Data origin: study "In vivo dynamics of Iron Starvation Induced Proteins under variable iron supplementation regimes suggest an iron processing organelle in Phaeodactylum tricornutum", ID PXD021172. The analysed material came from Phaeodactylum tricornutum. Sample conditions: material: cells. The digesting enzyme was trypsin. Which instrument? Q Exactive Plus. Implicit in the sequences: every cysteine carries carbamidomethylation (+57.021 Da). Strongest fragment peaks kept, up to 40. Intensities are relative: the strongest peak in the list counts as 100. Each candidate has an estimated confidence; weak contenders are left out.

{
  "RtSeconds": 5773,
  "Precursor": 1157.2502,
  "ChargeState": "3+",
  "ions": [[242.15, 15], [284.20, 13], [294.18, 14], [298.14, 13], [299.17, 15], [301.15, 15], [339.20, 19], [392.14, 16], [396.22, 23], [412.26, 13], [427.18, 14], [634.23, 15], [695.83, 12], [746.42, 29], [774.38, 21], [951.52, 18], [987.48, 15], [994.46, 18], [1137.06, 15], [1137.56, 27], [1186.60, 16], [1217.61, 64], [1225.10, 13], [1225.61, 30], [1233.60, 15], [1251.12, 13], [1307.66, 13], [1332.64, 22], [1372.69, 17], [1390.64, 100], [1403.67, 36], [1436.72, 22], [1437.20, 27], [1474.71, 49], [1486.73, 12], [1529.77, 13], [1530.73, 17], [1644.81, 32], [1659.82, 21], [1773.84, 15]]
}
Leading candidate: LGLQSVEELEVAIDSLEGIAADGGELDKENLSR (prob. 90%)
Modifications: none | Calculated mass: 3468.7472 Da | Error: -5.3 ppm | Matched intensity: 53% | Bond coverage: 15 of 32 | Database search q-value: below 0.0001 | Protein: Cathepsin propeptide inhibitor domain-containing protein (PTTT1_LOCUS478, A0A8J9SWT6) | Residues: 6-38 | Species: Phaeodactylum tricornutum | Observed mass: 3468.729 Da | Order not shown by the fragments: L1-L3, S5-V6, A12-D14, S15-L16, G18-I19, G23-D27, K28-R33
Marked peaks:
- 1217.61: y11
- 1474.71: y14
- 1403.67: y13
- 1644.81: y16
- 746.42: y6
- 1137.56: y22++ isotope
- 1436.72: y27++
- 1332.64: y12
- 951.52: b9-H2O
- 1186.60: y23++
- 242.15: LQ internal
- 1137.06: y22++
- 1773.84: y17
- 301.15: y5-NH3++
- 299.17: GLQ internal
- 987.48: y19++
- 412.26: b4
- 284.20: b3
- 1251.12: y24++
- 1529.77: y29++
- 1307.66: y25++